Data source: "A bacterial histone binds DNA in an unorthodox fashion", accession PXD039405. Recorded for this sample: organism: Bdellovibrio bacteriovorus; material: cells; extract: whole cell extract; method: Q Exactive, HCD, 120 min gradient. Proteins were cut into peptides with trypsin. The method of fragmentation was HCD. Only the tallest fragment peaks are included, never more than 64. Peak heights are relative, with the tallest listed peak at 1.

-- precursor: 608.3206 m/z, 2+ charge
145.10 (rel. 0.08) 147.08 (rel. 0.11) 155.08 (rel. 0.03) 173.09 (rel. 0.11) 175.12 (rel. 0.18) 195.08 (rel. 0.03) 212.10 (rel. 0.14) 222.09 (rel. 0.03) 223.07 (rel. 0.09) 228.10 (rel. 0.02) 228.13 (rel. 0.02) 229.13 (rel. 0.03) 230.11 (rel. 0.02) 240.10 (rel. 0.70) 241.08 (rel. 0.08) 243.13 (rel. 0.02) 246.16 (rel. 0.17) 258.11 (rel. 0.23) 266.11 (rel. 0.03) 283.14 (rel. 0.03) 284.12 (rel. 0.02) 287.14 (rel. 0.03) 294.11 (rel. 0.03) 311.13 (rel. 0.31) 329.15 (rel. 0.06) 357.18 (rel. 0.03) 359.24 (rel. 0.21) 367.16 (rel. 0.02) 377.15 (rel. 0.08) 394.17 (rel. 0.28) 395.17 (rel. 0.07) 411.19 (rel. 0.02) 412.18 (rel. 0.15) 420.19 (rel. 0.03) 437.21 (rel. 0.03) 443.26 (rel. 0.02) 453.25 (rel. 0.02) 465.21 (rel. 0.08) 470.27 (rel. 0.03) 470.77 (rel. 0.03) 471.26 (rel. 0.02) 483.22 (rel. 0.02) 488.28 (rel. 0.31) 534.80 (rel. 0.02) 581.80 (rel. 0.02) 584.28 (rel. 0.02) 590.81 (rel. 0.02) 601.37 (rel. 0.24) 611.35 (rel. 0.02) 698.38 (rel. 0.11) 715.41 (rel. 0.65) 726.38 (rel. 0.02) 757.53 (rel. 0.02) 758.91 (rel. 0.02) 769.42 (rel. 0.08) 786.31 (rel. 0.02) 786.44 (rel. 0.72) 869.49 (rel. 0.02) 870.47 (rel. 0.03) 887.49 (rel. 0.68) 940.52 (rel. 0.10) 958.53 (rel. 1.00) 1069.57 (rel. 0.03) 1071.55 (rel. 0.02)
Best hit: EQATANLEIAR (99%)
PTMs: none
Formula: C50H86N16O19
Theoretical neutral mass: 1214.6255 Da
Error: +0.9 ppm
Cleavages seen: 9 of 10
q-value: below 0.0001
Organism: Bdellovibrio bacteriovorus
Precursor neutral mass: 1214.627 Da
Stretches of unproven order: E1-Q2
Fragment assignments:
y1 175.12
y2 246.16
y3 359.24
y4 488.28
y5 601.37
y6 715.41
y7 786.44
y8 887.49
y9 958.53
b2 258.11
b3 329.15
y2-17 229.13
y4-18 470.27
y6-17 698.38
y7-17 769.42
y8-17 870.47
y9-18 940.52
y9-18^2 470.77
y10-17 1069.57
y10-18^2 534.80
b2-18 240.10
b2-17 241.08
b3-18 311.13
b4-18 412.18
b5-18 483.22
a2 230.11
int. AT-28 145.10
int. AT-18 155.08
int. AT 173.09
int. NL 228.13
int. LE 243.13
int. TAN 287.14
int. NLE 357.18